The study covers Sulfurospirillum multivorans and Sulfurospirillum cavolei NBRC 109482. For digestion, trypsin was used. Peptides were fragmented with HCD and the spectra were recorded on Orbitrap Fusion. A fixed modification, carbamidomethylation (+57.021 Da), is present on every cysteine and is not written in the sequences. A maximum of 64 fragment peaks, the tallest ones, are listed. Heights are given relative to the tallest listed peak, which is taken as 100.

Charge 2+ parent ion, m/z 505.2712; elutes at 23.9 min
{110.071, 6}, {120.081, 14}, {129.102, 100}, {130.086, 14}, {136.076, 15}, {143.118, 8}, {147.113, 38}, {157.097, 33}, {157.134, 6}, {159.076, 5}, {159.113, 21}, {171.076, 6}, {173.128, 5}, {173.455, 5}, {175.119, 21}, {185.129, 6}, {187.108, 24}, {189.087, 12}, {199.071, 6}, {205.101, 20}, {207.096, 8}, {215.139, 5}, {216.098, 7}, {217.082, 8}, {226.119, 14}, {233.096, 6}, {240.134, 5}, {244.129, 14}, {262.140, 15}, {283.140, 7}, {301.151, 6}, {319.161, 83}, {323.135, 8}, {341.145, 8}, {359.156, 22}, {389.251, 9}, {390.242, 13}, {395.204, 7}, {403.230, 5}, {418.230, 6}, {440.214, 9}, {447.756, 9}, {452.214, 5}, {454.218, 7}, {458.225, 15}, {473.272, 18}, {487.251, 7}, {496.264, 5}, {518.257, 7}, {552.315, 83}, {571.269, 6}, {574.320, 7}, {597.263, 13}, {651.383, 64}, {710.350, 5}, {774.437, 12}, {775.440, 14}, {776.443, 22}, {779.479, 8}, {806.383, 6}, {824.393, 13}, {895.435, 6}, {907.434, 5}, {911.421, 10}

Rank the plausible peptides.
DDKVYTLR
Estimated confidence: confident, 99%

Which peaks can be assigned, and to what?
y1+ 175.119, y3+ 389.251, y4+ 552.315, y5+ 651.383, y6+ 779.479, y6++ 390.242, y7++ 447.756, b3+ 359.156, b4+ 458.225, b3-H2O+ 341.145, b4-H2O+ 440.214, p-H2O++ 496.264, immonium Y 136.076

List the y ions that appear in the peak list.
y1, y3, y4, y5, y6 and y7.

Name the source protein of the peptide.
Periplasmic monocarboxylate binding protein of TRAP transport system (SMUL_1915, A0AA86E018, Sulfurospirillum multivorans), residues 23 to 30.

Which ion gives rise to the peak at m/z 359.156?
The peak at m/z 359.156 is b3+: the first 3 residues (DDK), charge 1+.